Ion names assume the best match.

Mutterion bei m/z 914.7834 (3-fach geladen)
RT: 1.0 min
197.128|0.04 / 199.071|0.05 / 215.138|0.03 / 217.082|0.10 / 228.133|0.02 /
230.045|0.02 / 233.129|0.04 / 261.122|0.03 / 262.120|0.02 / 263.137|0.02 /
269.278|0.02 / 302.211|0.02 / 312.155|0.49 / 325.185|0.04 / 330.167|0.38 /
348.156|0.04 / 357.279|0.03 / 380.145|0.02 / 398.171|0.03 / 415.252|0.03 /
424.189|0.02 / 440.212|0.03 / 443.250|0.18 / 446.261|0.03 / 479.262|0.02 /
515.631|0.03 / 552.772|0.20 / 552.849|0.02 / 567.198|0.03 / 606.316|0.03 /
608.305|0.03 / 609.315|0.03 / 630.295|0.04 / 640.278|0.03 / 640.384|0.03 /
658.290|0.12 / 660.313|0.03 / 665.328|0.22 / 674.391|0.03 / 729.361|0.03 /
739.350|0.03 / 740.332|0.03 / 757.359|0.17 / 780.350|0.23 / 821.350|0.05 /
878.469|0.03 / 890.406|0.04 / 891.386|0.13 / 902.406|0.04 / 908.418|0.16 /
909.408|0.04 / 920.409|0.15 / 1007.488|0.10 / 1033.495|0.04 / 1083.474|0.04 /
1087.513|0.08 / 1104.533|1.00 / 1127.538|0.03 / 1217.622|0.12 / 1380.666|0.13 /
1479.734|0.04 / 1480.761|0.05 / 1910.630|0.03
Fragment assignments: 479.262 -> y4, 608.305 -> y5 +E, 665.328 -> y6 +G, 780.350 -> y7 +N(deam), 908.418 -> y8 +Q, 1007.488 -> y9 +V, 1104.533 -> y10 +P, 552.772 -> y10^2, 1217.622 -> y11 +L, 609.315 -> y11^2, 1380.666 -> y12 +Y, 1479.734 -> y13 +V, 217.082 -> b2 +DT, 330.167 -> b3 +L, 443.250 -> b4 +I, 606.316 -> b5 +Y, 890.406 -> y8-H2O, 891.386 -> y8-NH3, 1087.513 -> y10-NH3, 199.071 -> b2-H2O, 312.155 -> b3-H2O, 197.128 -> internal PV, 215.138 -> internal TL, 228.133 -> internal VQ, 233.129 -> internal YP-CO, 261.122 -> internal YP, 262.120 -> internal NF, 263.137 -> internal YV, 325.185 -> internal PVQ, 348.156 -> internal PYS, 398.171 -> internal YSF, 424.189 -> internal YPY, 440.212 -> internal PVQN(deam), 658.290 -> internal PYSFY, 757.359 -> internal PYSFYV
ID: DTLIYPYSFYVYLPVQN(deam)GENFAK
Match confidence: very strong
Mods: deamidation on N17; Precursor error: +0.7 ppm; Measured neutral mass: 2741.328 Da

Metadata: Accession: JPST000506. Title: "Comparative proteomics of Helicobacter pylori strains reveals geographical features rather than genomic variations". The sample: organism: Helicobacter pylori. For digestion, trypsin was used.